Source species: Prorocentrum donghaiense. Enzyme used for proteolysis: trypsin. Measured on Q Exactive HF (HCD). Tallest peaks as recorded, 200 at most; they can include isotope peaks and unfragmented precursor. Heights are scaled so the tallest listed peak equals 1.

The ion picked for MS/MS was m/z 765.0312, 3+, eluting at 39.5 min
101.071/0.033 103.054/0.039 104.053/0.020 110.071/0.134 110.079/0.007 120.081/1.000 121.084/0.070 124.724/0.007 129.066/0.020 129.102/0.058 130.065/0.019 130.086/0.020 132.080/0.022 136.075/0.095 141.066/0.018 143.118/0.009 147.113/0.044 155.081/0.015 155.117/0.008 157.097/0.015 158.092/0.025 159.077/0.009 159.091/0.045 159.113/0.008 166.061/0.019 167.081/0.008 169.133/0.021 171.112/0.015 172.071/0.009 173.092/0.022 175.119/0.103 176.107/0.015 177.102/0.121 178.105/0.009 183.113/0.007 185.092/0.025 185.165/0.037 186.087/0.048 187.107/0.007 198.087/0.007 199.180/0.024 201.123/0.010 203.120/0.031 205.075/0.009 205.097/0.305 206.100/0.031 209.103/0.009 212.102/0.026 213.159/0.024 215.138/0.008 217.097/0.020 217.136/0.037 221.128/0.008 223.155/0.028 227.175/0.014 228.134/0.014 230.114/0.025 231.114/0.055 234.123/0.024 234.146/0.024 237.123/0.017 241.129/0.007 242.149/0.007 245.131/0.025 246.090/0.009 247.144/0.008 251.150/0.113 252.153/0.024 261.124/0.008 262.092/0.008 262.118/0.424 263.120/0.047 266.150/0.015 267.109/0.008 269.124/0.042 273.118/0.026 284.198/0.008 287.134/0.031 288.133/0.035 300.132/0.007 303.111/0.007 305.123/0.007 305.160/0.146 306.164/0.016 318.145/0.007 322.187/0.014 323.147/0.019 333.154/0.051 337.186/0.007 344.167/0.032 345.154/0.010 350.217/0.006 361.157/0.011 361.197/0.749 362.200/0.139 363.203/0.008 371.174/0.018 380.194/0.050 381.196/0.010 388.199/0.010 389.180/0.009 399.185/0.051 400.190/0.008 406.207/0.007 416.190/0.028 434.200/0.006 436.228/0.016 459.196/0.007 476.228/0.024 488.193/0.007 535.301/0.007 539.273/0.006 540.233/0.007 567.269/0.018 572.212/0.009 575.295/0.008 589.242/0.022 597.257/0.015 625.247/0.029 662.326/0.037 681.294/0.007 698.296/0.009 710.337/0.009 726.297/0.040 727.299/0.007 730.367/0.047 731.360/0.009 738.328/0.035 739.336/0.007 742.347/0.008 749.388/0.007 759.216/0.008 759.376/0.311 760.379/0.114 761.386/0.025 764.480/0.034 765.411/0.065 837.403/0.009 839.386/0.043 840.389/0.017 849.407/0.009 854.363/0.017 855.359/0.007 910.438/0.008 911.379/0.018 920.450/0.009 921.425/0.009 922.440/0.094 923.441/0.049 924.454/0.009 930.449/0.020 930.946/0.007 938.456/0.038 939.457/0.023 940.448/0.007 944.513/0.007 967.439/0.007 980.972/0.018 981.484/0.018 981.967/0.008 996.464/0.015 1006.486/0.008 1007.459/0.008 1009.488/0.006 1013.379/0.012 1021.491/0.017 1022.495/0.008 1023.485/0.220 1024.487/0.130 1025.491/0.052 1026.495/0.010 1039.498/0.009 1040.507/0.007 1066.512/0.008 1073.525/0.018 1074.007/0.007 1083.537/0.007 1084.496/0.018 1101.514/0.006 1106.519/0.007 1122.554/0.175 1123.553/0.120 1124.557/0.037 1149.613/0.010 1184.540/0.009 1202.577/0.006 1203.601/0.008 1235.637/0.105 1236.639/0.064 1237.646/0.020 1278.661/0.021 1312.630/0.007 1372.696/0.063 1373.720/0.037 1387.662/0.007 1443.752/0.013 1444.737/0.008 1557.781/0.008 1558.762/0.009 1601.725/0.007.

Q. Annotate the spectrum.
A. [(175.119, "y1"), (361.197, "y2"), (476.228, "y3"), (575.295, "y4"), (662.326, "y5"), (759.376, "y6"), (380.194, "y6 2+"), (922.440, "y7"), (1023.485, "y8"), (1122.554, "y9"), (1235.637, "y10"), (1372.696, "y11"), (1443.752, "y12"), (1557.781, "y13"), (930.449, "y16 2+"), (980.972, "y17 2+"), (205.097, "b2"), (262.118, "b3"), (333.154, "b4"), (434.200, "b5"), (158.092, "y1-NH3"), (344.167, "y2-NH3"), (459.196, "y3-NH3"), (323.147, "y5-NH3 2+"), (742.347, "y6-NH3"), (416.190, "b5-H2O"), (177.102, "a2"), (234.123, "a3"), (305.160, "a4"), (406.207, "a5"), (101.071, "internal GA-CO"), (129.066, "internal GA"), (141.066, "internal TG-H2O"), (155.081, "internal AT-H2O"), (157.097, "internal PS-CO"), (159.077, "internal TG"), (159.113, "internal SV-CO"), (167.081, "internal PS-H2O"), (172.071, "internal GN"), (173.092, "internal AT"), (183.113, "internal VT-H2O"), (185.092, "internal PS"), (185.165, "internal LV-CO"), (186.087, "internal NA"), (187.107, "internal SV"), (201.123, "internal VT"), (209.103, "internal AH"), (212.102, "internal GAT-H2O"), (213.159, "internal LV"), (223.155, "internal HL-CO"), (230.114, "internal GAT"), (246.090, "internal NM"), (251.150, "internal HL"), (261.124, "internal YP"), (273.118, "internal TGN"), (287.134, "internal GGAT"), (303.111, "internal GNM"), (322.187, "internal AHL"), (350.217, "internal HLV"), (399.185, "internal PSVD"), (436.228, "internal NAHL"), (104.053, "imm(M)"), (110.071, "imm(H)"), (120.081, "imm(F)"), (136.075, "imm(Y)"), (159.091, "imm(W)"), (121.084, "imm(F) isotope"), (178.105, "a2 isotope"), (206.100, "b2 isotope"), (252.153, "internal HL isotope"), (263.120, "b3 isotope"), (306.164, "a4 isotope"), (362.200, "y2 isotope"), (363.203, "y2 2nd isotope"), (400.190, "internal PSVD isotope"), (760.379, "y6 isotope"), (761.386, "y6 2nd isotope"), (923.441, "y7 isotope"), (930.946, "y16 2+ isotope"), (1024.487, "y8 isotope"), (1025.491, "y8 2nd isotope"), (1026.495, "y8 3rd isotope"), (1123.553, "y9 isotope"), (1124.557, "y9 2nd isotope"), (1236.639, "y10 isotope"), (1237.646, "y10 2nd isotope")]

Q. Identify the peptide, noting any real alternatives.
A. FGGATGNMNAHLVTYPSVDWR [99%]

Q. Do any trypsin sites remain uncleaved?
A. No missed cleavages.

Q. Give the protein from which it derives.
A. Adenylosuccinate lyase (PCOR1329_LOCUS85455, A0ABN9YFJ4, Prorocentrum cordatum), residues 219 to 239.